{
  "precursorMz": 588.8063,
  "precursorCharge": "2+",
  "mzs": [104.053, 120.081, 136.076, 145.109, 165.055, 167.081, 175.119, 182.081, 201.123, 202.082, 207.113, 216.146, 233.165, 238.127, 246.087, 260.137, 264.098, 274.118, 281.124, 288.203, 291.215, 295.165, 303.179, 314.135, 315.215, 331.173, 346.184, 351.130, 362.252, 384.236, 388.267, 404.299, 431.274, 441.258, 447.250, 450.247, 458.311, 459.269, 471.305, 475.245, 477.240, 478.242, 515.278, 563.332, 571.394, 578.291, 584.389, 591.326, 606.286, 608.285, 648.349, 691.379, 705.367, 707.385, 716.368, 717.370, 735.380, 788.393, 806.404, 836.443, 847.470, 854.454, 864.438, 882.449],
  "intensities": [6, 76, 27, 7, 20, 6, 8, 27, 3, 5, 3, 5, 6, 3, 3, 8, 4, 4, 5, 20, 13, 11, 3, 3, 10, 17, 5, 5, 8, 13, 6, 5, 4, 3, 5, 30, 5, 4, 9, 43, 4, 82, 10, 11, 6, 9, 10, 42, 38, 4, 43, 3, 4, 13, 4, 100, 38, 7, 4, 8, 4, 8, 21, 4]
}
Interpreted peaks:
- 182.081: y1
- 295.165: y2
- 260.137: b1
- 331.173: b2
- 478.242: b3
- 591.326: b4
- 648.349: b5
- 735.380: b6
- 882.449: b7
- 717.370: b6-H2O
- 864.438: b7-H2O
- 303.179: a2
- 450.247: a3
- 563.332: a4
- 707.385: a6
- 854.454: a7
- 120.081: immonium F
- 136.076: immonium Y
- 145.109: cleaved tag
ID: [+144.1021]-DAFLGSFLY
Match probability: 0.99
Alternative assignments: n/a
Modified residues: an iTRAQ 4-plex tag on the N-terminus; Molecular formula: C55[13C]3H81N10[15N]O15; Calculated mass: 1175.5985 Da; Precursor mass error: -0.4 ppm; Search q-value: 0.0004

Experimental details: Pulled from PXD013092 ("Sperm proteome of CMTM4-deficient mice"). Source species: Mus musculus. Sample details: material: sperm; itraq mix: Cmtm4 knockout and wild type. Proteolytic enzyme: trypsin. Acquisition was done on Q Exactive.